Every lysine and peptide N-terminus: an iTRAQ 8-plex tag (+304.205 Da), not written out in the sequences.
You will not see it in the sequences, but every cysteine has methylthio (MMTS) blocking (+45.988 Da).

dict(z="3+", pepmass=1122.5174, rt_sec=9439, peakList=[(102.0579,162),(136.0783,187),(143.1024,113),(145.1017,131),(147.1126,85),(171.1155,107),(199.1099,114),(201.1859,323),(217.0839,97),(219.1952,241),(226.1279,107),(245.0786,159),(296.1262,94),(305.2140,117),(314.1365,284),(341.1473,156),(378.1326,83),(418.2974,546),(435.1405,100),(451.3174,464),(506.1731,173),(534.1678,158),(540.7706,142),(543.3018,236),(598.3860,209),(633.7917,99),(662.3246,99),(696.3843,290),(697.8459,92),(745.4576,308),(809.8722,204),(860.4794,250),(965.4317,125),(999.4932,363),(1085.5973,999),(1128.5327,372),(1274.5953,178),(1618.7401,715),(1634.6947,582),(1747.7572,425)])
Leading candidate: IYDSTDEFDDEIPTDCAPQDFFK (confident)
Mods: only the fixed ones | Elemental formula: C135[13C]14H217N31[15N]2O51S2 | Theoretical neutral mass: 3364.5253 Da | Share of listed intensity explained: 72% | Backbone bonds with an ion: 11 of 22 | Observed mass: 3364.530 Da | Order not shown by the fragments: Y2-D3, S4-D6, F8-E11, P13-A17, P18-Q19
Labelled peaks:
ion	m/z
y1+	451.3174
y2+	598.3860
y3+	745.4576
y4+	860.4794
y6+	1085.5973
y6++	543.3018
y11+	1618.7401
y11++	809.8722
b1+	418.2974
b3+	696.3843
b6+	999.4932
b7+	1128.5327
b11+	1634.6947
b12+	1747.7572
int(DE)	245.0786
int(PTD)	314.1365
int(PQD)	341.1473
int(PTDCA)	534.1678
immonium Y	136.0783
intact tag	305.2140

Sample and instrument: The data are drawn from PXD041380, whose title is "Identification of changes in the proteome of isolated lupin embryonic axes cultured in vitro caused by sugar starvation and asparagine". The study covers Lupinus albus and Lupinus mutabilis. The study asks how sugar starvation and asparagine feeding change the proteome of lupin embryonic axes, with a focus on lipid breakdown, peroxisomes and autophagy. Embryonic axes of white lupin and Andean lupin were isolated from imbibed seeds and cultured for 96 h in the dark on Heller medium with or without 60 mM sucrose, each with or without 35 mM asparagine. Proteins were compared by multiplexed iTRAQ labelling in three independent experiments. Sample details: material: embryonic axes; time: 96 h in vitro culture; medium: Heller medium. Protease: trypsin. MS instrument: Q Exactive.